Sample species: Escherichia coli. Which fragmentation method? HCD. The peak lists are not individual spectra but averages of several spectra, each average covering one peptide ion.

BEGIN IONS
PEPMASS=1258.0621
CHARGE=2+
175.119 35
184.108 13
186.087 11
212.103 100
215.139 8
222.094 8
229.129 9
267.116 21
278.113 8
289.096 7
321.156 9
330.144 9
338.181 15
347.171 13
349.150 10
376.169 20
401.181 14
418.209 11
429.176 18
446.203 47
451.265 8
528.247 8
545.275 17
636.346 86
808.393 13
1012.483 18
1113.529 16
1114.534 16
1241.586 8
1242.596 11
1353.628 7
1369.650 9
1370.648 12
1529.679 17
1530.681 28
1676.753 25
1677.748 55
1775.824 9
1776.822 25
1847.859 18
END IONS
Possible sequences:
* MYPNYAVFC[Carbamidomethyl]QQTGFGDGQIYR (99%)
Bond coverage: 12 of 20
Fragment assignments: 175.12 y1 | 267.12 a2 | 321.16 y2-NH3 | 338.18 y2 | 349.15 NYA internal | 446.20 PNYA internal | 451.27 y3 | 545.28 PNYAV internal | 636.35 y5 | 808.39 y7 | 1012.48 y9 | 1113.53 y10 | 1114.53 y10 isotope | 1241.59 y11 | 1242.60 y11 isotope | 1369.65 y12 | 1370.65 y12 isotope | 1529.68 y13 | 1530.68 y13 isotope | 1676.75 y14 | 1775.82 y15